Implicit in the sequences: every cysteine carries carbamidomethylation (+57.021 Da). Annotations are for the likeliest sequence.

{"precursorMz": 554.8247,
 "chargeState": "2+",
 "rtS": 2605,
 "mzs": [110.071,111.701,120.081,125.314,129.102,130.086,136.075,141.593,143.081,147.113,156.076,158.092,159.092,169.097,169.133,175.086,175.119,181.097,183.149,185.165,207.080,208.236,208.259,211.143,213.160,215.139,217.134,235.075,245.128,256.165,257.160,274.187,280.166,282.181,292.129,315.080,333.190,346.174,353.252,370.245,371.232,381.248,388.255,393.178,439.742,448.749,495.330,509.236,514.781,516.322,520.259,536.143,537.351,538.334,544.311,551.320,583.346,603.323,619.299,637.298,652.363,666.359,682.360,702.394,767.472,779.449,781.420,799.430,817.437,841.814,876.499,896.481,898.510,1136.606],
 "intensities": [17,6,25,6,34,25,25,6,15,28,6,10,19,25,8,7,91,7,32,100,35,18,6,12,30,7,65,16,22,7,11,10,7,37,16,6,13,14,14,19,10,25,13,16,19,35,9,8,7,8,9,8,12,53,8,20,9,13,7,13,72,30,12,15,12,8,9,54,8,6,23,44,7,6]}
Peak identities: 147.113 y1+ +K, 388.255 y3+ +QL, 551.320 y4+ +Y, 652.363 y5+ +T, 799.430 y6+ +F, 896.481 y7+ +P, 448.749 y7++, 213.160 b2+ +IV, 129.102 y1-H2O+, 130.086 y1-NH3+, 370.245 y3-H2O+, 371.232 y3-NH3+, 781.420 y6-H2O+, 439.742 y7-H2O++, 185.165 a2+, 346.174 internal PFT, 393.178 internal TYQ, 509.236 internal PFTY, 637.298 internal PFTYQ, 120.081 F immonium, 136.075 Y immonium
Peptide matches:
1) IVPFTYQLK: 99%
PTMs: none | Calculated mass: 1107.6328 Da | Error: +1.8 ppm | Share of listed intensity explained: 42% | Cleavages seen: 6 of 8 | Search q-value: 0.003 | Neutral mass: 1107.635 Da

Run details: Enzymatic digestion was performed using trypsin. Fragmentation: HCD; instrument: Q Exactive.